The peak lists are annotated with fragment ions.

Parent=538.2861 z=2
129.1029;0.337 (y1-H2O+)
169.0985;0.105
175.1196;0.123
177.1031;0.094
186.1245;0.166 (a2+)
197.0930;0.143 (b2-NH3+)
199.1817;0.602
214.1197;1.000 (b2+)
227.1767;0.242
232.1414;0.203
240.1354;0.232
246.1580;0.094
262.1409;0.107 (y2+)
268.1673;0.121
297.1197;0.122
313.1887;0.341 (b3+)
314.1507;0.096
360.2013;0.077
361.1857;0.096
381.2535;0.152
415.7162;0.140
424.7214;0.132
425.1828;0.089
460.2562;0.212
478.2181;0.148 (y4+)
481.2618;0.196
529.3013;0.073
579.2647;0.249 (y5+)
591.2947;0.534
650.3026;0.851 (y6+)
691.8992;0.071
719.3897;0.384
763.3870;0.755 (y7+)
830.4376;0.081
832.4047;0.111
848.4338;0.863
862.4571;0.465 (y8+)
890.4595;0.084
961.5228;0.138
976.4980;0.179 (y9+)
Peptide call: VNVIATSEDK [firm, 99%]
Elemental formula: C45H78N12O18
Precursor error: +1.8 ppm
Intensity explained: 46%
Bonds covered: 7 of 9
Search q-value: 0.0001
Source protein: Phosphoserine aminotransferase (serC, A0A8S0XUR1)
Location: 112-121
Protein's organism: Acididesulfobacillus acetoxydans
Looks chimeric with: IIEKMVEGR, charge 2, m/z 537.81; its peaks: y1+ 175.1196, b2+ 227.1767, y2+ 232.1414, y3+ 361.1857, y4+ 460.2562, y5+ 591.2947, y6+ 719.3897, y7+ 848.4338, y8+ 961.5228

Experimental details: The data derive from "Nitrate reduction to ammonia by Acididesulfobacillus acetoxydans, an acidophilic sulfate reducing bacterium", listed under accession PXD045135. Biological source: Acididesulfobacillus acetoxydans. The sample: strain: DSM 29876; material: cells; medium: anoxic basal medium with glycerol and yeast extract; time: mid-exponential phase; treatment: sulfate as electron acceptor (20 mM sulfate). The proteins had been digested by trypsin. Acquisition details: instrument Orbitrap Exploris 480, fragmentation HCD.